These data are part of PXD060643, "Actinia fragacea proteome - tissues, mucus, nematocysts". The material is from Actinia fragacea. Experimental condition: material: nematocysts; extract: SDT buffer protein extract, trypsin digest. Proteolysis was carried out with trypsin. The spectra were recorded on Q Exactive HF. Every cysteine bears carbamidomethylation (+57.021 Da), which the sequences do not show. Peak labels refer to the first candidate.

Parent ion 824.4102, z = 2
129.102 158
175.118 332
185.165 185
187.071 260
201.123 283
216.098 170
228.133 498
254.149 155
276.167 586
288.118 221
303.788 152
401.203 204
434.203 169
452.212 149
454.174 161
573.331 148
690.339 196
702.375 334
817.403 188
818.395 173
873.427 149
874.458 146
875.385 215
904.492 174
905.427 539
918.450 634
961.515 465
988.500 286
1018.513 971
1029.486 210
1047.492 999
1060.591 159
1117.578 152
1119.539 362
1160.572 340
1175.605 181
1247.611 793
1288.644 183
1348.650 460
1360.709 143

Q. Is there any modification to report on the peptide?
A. No, none to report.

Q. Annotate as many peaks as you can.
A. 175.118: y1; 573.331: y5; 702.375: y6; 817.403: y7; 918.450: y8; 1047.492: y9; 1160.572: y10; 1247.611: y11; 1348.650: y12; 187.071: b2; 401.203: b4; 1029.486: y9-H2O

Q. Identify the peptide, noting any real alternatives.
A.
1) EGLTSLETDEGEIVR (0.99)
Probably co-isolated: INMNGVLSQGELDTR, 2+, precursor 823.91. Ions: 228.133: b2; 276.167: y2; 690.339: y6; 818.395: y7; 905.427: y8; 1018.513: y9; 1117.578: y10; 1288.644: y12